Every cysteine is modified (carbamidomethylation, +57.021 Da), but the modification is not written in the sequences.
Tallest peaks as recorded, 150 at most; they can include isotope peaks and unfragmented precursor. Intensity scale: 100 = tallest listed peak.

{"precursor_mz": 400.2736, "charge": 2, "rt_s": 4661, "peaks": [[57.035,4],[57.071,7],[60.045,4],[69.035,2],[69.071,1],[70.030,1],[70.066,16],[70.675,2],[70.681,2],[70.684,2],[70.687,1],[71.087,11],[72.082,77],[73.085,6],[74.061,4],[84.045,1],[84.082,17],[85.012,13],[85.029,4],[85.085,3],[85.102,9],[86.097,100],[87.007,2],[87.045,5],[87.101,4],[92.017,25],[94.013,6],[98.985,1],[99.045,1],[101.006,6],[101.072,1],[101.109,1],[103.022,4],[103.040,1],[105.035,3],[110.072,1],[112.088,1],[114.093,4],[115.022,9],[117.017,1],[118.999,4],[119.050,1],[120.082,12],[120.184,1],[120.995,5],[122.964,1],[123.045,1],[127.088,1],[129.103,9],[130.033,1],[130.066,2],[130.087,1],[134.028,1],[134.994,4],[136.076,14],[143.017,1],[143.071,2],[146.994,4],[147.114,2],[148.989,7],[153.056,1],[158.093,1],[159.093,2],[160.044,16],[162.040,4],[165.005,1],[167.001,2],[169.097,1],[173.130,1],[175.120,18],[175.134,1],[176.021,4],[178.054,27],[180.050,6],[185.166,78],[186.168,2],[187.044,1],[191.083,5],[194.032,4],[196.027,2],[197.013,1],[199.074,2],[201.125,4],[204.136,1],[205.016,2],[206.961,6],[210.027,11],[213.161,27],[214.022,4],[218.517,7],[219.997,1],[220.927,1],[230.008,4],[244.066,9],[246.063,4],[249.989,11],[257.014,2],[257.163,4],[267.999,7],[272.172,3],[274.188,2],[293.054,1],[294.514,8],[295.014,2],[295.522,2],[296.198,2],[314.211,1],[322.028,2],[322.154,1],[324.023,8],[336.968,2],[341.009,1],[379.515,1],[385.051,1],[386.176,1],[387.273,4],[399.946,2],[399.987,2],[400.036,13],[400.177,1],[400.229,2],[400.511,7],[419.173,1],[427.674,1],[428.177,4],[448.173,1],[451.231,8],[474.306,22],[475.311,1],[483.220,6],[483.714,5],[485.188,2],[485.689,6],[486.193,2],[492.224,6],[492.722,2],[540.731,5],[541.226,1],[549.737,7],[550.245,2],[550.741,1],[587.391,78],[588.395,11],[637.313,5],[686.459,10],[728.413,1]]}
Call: LVLSLVR - almost certain
PTMs: none
Molecular formula: C37H70N10O9
Precursor error: -0.1 ppm
Matched intensity: 47%
Neutral mass: 798.533 Da
Order not shown by the fragments: none
Labelled peaks: imm(S) 60.05; imm(V) 72.08; imm(V) iso1 73.09; imm(L/I) 86.10; imm(L/I) iso1 87.10; imm(R-NH3) 112.09; y1-NH3 158.09; LS-CO internal 173.13; y1 175.12; a2 185.17; a2 iso1 186.17; LS internal 201.13; b2 213.16; y2-NH3 257.16; y2 274.19; LSL-H2O internal 296.20; LSL internal 314.21; y3 387.27; y4 474.31; y4 iso1 475.31; y5 587.39; y5 iso1 588.40; y6 686.46

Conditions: Digested with trypsin. Note that the instrument was Q Exactive.